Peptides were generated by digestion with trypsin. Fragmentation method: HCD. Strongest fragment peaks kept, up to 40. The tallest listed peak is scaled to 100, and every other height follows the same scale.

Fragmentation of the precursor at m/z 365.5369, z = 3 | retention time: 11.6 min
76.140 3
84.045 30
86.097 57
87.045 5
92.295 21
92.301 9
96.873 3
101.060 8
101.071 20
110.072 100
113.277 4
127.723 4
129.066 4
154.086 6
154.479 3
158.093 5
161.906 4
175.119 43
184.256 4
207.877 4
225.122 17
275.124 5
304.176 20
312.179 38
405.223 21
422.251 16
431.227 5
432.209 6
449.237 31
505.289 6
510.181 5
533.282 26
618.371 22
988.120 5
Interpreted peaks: 84.05: immonium Q-NH3, 86.10: immonium L/I, 101.07: immonium Q, 110.07: immonium H, 158.09: y1-NH3+, 175.12: y1+, 225.12: y3++, 275.12: int(HH), 304.18: b2+, 312.18: y2+, 405.22: b3+, 431.23: y3-H2O+, 432.21: y3-NH3+, 449.24: y3+, 505.29: a4+, 533.28: b4+
Putative peptide: RFTQIHHR 50% / RFTQLHHR 50%
Observed mass: 1093.589 Da